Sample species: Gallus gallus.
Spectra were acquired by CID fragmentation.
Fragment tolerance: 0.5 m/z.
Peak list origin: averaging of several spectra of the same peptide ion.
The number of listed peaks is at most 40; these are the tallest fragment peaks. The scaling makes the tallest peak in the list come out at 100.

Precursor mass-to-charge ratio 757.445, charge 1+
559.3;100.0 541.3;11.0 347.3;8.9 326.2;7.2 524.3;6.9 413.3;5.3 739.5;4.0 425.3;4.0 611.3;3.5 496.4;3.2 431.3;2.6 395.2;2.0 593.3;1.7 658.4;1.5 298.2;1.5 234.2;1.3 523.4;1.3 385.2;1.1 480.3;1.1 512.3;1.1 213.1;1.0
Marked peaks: 559.3 y5, 541.3 y5-H2O, 347.3 y3, 524.3 b5, 739.5 prec-H2O, 611.3 b6
Peptide call: VVPDISK [high]
PTMs: none | Elemental formula: C34H60N8O11 | Monoisotopic mass: 756.4382 Da | Matched intensity: 79% | Bonds covered: 4 of 6 | Taxon: Gallus gallus